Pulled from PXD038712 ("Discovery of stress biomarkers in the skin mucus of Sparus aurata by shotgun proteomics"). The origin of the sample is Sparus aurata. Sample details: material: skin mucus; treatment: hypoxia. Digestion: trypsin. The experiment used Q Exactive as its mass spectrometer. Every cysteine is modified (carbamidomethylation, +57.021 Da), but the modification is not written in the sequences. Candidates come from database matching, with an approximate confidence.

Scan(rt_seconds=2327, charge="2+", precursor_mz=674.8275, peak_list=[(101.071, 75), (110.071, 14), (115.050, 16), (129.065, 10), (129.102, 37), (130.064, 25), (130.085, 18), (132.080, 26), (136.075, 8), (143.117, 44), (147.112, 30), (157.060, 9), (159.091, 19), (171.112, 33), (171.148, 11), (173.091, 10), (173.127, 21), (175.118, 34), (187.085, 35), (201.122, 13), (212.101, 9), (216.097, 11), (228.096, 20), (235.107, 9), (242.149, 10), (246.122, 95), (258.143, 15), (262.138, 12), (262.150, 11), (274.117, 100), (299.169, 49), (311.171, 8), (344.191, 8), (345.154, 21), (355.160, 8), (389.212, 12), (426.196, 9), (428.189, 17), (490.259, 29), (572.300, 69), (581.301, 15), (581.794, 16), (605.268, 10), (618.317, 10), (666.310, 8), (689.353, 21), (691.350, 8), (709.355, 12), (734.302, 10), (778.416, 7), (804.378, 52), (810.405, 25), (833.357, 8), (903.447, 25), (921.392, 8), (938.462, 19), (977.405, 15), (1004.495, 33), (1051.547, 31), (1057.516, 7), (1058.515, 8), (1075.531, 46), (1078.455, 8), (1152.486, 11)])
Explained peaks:
y1	147.11
y3	389.21
y4	490.26
y5	618.32
y6	689.35
y7	804.38
y8	903.45
y9	1004.50
y10	1075.53
b2	274.12
b3	345.15
y1-H2O	129.10
y1-NH3	130.09
y2-NH3	258.14
y10-H2O	1057.52
b4-H2O	428.19
a2	246.12
precursor-NH3^2+	666.31
imm(Q)	101.07
imm(W)	159.09
y10-H2O 13C	1058.52
Best match: SWATVDAQTNQK [very strong, 99%]
Theoretical neutral mass: 1347.6419 Da
Matched intensity: 48%
Bonds covered: 9 of 11
Source protein: X-ray repair cross-complementing protein 5 (XRCC5, A0A671Z2U5)
Protein's organism: Sparus aurata
Neutral mass: 1347.640 Da
Order not fixed by the main ion series: S1-W2, N10-Q11
Likely also present: GLQLQTHPNVDK (2+), giving b2 171.11, y2 262.14, b3 299.17, y5 572.30, y6 709.36, b7 778.42, y7 810.41, y8 938.46, y9 1051.55